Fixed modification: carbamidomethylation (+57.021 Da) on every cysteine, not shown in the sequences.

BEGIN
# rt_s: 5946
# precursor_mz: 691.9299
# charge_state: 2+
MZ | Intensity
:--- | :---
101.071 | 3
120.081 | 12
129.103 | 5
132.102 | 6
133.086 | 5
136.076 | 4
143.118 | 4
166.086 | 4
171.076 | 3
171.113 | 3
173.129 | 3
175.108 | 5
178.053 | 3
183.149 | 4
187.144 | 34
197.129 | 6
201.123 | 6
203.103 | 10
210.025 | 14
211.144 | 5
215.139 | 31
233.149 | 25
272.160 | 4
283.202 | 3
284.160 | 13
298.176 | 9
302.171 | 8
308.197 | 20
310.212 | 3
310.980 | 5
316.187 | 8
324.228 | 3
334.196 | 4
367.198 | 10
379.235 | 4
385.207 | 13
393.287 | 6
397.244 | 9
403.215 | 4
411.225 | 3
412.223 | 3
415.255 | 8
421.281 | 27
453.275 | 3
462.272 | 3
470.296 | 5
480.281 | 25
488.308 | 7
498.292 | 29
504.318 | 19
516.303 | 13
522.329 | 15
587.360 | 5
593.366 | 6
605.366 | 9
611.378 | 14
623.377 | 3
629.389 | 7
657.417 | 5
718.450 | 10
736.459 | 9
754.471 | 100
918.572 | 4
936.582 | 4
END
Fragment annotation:
  132.102 y1
  233.149 y2
  334.196 y3
  657.417 y6
  754.471 y7
  215.139 b2
  316.187 b3
  403.215 b4
  516.303 b5
  629.389 b6
  936.582 b9
  736.459 y7-H2O
  197.129 b2-H2O
  298.176 b3-H2O
  385.207 b4-H2O
  498.292 b5-H2O
  611.378 b6-H2O
  918.572 b9-H2O
  187.144 a2
  488.308 a5
  173.129 int(SL-CO)
  175.108 int(TT-CO)
  183.149 int(IP-CO)
  201.123 int(SL)
  203.103 int(TT)
  211.144 int(IP)
  284.160 int(LTS-H2O)
  302.171 int(LTS)
  308.197 int(IPP)
  324.228 int(LIP)
  415.255 int(LTSL)
  421.281 int(LIPP)
  522.329 int(PPILT)
  623.377 int(PPILTT)
Peptide: TLTSLIPPILTTL
ID confidence: confident
Mods: none | Chemical formula: C65H115N13O19 | Error: +1.5 ppm | Intensity explained: 70% | Bonds covered: 10 of 12 | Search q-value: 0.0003 | Protein: NADH-ubiquinone oxidoreductase chain 5 (MT-ND5, P03915) | Position in protein: 11-23 | Organism: Homo sapiens | Residues whose order the peaks leave open: T1-L2, P8-I9

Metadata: The sample originates from Homo sapiens. Recorded for this sample: material: prefrontal cortex, sarkosyl-insoluble filament extract; clinical group: FTLD-TDP type C; extract: sarkosyl-insoluble, chymotrypsin digest; fraction: 3. Digest: chymotrypsin. MS2 spectra: HCD, acquired on Q Exactive Plus.